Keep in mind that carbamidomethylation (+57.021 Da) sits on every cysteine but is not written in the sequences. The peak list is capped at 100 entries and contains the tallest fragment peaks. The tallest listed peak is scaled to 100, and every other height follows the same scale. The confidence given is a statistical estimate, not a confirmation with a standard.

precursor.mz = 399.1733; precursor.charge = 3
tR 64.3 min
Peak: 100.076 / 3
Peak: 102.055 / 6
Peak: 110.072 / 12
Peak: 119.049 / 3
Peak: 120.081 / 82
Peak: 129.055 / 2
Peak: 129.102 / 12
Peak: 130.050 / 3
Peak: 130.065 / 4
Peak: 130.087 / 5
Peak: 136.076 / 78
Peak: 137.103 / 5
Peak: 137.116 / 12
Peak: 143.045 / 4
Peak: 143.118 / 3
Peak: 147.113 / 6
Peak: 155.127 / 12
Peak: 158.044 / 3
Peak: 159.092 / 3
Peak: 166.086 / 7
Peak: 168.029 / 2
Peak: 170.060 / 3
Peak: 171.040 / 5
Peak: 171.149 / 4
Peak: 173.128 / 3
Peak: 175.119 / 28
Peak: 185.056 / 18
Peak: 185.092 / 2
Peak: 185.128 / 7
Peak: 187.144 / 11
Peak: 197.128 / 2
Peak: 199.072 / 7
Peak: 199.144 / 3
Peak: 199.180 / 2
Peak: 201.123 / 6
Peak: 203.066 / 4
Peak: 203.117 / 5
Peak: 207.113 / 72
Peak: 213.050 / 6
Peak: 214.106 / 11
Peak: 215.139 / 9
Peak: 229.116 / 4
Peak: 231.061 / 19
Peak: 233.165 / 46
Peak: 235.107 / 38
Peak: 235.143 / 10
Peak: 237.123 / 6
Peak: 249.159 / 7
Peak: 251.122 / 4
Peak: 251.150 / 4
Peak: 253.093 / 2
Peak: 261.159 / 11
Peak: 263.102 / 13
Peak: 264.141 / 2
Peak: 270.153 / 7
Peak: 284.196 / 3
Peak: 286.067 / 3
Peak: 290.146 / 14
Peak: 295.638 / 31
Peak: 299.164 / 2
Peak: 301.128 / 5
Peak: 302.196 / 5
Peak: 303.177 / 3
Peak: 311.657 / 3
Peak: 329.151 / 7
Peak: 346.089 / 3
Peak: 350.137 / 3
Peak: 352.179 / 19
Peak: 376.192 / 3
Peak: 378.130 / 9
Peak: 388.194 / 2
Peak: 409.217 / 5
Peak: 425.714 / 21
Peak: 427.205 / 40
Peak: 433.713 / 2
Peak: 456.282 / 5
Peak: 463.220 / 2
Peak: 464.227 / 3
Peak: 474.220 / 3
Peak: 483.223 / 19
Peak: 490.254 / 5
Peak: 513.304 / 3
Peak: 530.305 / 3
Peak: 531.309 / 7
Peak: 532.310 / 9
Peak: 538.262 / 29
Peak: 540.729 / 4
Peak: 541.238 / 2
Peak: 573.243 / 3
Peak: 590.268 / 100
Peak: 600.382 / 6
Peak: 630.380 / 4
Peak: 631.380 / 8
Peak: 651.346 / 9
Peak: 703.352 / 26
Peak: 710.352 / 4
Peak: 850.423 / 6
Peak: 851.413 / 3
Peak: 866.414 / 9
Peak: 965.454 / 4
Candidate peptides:
1) DN[+0.9840]DFIYHDR | 99%
Mods: deamidation on N2; Chemical formula: C52H70N14O19; Calculated mass: 1194.4942 Da; Mass error: +3.3 ppm; Explained intensity: 59%; Protein match: Programmed cell death 6-interacting protein (PDCD6IP, Q8WUM4); Protein positions: 314-322; Observed mass: 1194.498 Da; Order not fixed by the main ion series: D1-N2
Peaks accounted for:
| m/z | ion |
|---|---|
| 110.072 | imm H |
| 120.081 | imm F |
| 136.076 | imm Y |
| 175.119 | y_1 |
| 203.066 | a_2 |
| 213.050 | b_2-18 |
| 214.106 | y_3^2 |
| 231.061 | b_2 |
| 233.165 | int. FI-28 |
| 235.107 | int. DF-28 |
| 253.093 | int. HD |
| 261.159 | int. FI |
| 263.102 | int. DF |
| 290.146 | y_2 |
| 295.638 | y_4^2 |
| 301.128 | int. YH |
| 346.089 | b_3 |
| 352.179 | y_5^2 |
| 378.130 | int. N[+0.9840]DF |
| 425.714 | y_6^2 |
| 427.205 | y_3 |
| 474.220 | y_7-18^2 |
| 483.223 | y_7^2 |
| 573.243 | y_4-17 |
| 590.268 | y_4 |
| 703.352 | y_5 |
| 850.423 | y_6 |
| 965.454 | y_7 |

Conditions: Organism: Homo sapiens. The proteins had been digested by trypsin. The method of fragmentation was HCD.